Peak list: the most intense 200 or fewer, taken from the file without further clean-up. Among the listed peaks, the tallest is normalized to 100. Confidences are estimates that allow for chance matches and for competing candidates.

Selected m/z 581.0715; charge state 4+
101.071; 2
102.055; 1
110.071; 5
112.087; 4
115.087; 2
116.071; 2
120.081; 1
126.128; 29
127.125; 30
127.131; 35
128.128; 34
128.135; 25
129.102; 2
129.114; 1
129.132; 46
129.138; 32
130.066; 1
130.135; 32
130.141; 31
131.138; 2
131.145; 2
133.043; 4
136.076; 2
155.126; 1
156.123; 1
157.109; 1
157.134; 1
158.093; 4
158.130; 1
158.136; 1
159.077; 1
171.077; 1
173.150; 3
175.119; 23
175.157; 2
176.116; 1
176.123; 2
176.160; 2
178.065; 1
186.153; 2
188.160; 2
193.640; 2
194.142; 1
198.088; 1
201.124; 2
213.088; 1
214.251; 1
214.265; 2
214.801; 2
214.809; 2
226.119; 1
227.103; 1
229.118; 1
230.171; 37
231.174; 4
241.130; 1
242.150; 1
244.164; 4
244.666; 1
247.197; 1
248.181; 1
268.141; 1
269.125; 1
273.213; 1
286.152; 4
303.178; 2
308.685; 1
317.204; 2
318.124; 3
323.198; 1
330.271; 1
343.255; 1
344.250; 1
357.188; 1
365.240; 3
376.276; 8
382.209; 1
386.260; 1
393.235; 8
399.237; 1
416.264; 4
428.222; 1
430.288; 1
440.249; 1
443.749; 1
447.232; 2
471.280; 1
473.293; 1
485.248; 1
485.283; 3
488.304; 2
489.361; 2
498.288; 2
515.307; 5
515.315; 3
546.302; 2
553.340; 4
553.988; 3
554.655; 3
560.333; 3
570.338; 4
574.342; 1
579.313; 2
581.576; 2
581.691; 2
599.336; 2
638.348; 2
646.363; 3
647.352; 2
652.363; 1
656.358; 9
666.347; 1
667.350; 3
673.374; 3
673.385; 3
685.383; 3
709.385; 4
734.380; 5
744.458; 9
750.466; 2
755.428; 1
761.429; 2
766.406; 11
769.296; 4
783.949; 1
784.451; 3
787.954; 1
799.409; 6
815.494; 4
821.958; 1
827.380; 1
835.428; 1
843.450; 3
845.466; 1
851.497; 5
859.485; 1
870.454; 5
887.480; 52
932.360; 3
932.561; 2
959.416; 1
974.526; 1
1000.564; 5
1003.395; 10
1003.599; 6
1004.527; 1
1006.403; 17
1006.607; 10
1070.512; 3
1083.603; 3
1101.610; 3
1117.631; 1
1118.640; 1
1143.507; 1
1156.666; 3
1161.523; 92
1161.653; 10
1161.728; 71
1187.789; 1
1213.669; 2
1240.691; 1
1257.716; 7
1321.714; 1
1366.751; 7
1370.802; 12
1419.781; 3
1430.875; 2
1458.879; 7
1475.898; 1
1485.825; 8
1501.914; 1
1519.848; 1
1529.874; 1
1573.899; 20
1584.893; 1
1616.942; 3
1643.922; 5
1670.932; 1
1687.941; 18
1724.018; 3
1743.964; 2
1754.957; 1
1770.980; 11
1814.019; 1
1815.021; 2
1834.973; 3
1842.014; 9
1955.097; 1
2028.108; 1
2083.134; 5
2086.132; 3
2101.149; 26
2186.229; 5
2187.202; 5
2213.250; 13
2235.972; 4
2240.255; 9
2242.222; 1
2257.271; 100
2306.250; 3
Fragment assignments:
175.119 y1 +R
303.178 y2 +Q
416.264 y3 +L
1321.714 y9
193.640 b1(2+) +(tmt)-R
515.315 b2 +E
308.685 b3(2+) +T
673.385 b4 +G
887.480 b6 +VD
1000.564 b7 +L
1101.610 b8 +T
1458.879 b9 +K(tmt)
1573.899 b10 +D
1687.941 b11 +N
1834.973 b12 +M(ox)
157.109 y1-18
158.093 y1-17
286.152 y2-17
399.237 y3-17
570.338 y5-64
799.409 y7-64
1156.666 y8-64
1257.716 y9-64
1370.802 y10-64
709.385 y10-17(2+)
1485.825 y11-64
766.406 y11-18(2+)
1584.893 y12-64
498.288 b2-17
599.336 b3-17
656.358 b4-17
755.428 b5-17
870.454 b6-17
1083.603 b8-18
1770.980 b12-64
1842.014 b13-64
1955.097 b14-64
859.485 a6
1430.875 a9
574.342 TK(tmt)D internal
101.071 imm(Q)
102.055 imm(E)
112.087 imm(R-17)
129.114 imm(R)
230.171 intact tag
126.128 reporter ion
127.125 reporter ion
127.131 reporter ion
128.128 reporter ion
128.135 reporter ion
129.132 reporter ion
129.138 reporter ion
130.135 reporter ion
130.141 reporter ion
131.138 reporter ion
131.145 reporter ion
176.123 y1 M+1
194.142 b1(2+) M+1
231.174 intact tag M+1
Shortlist:
1. (tmt)-RETGVDLTK(tmt)DNM(ox)ALQR (prob. 99%)
PTMs: a TMT 6/10/11-plex tag on the N-terminus, a TMT 6/10/11-plex tag on K9 and oxidation on M12
Chemical formula: C91[13C]8H171N27[15N]2O32S
Calculated mass: 2320.2575 Da
Explained intensity: 49%
Cleavages seen: 14 of 15
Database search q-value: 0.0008
Protein: Stress-70 protein, mitochondrial (HSPA9, P38646)
Protein positions: 292-307
Protein's organism: Homo sapiens
Order not fixed by the main ion series: V5-D6

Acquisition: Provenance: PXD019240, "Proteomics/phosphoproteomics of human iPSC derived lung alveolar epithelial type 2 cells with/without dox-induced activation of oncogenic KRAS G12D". The sample analysed here came from Homo sapiens. The sample: strain: iPSC line with NKX2-1 GFP and SFTPC tdTomato reporters; material: iPSC-derived alveolar epithelial type 2 cells; genotype: doxycycline-inducible KRAS G12D in AAVS1; extract: whole proteome; tmt mix: doxycycline vs vehicle. Peptides were produced with trypsin as the protease. Acquired on Q Exactive HF-X. Fragments with a clear isotope pattern were recalculated as singly charged ions.